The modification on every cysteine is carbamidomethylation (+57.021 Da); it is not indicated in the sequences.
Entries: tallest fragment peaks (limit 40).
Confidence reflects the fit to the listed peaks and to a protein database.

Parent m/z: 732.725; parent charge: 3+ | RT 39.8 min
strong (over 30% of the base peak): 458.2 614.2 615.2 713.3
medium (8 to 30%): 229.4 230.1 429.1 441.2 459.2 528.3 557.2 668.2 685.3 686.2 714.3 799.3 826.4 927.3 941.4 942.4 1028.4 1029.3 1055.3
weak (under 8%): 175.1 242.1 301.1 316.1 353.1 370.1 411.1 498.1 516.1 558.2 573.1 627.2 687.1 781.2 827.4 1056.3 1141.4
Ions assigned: 175.1 is y1, 458.2 is y4, 229.4 is y4++, 557.2 is y5, 614.2 is y6, 713.3 is y7, 826.4 is y8, 941.4 is y9, 1028.4 is y10, 1141.4 is y11, 230.1 is b3, 301.1 is b4, 429.1 is b6, 516.1 is b7, 573.1 is b8, 686.2 is b9, 799.3 is b10, 927.3 is b11, 1055.3 is b12, 528.3 is b12++, 441.2 is y4-NH3, 411.1 is b6-H2O, 498.1 is b7-H2O, 668.2 is b9-H2O, 781.2 is b10-H2O, 459.2 is y4 iso1, 558.2 is y5 iso1, 615.2 is y6 iso1, 687.1 is b9 iso1, 714.3 is y7 iso1, 827.4 is y8 iso1, 942.4 is y9 iso1, 1029.3 is y10 iso1, 1056.3 is b12 iso1
Ranked matches:
- DGGAGASGILQQLSDIVGVPVSR - very strong
Molecular formula: C93H158N28O33
Calculated mass: 2195.1546 Da
From protein: Protein hu-li tai shao (hts, Q02645)
Precursor neutral mass: 2195.153 Da
Residues whose order the peaks leave open: D1-G3, G5-A6, P20-S22

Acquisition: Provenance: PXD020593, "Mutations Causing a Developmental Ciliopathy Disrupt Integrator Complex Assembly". Species in the dataset: Drosophila melanogaster and Homo sapiens. Digestion of the proteins employed trypsin. Data acquired on Orbitrap Fusion. MS2 resolution: low (0.5 m/z tolerance).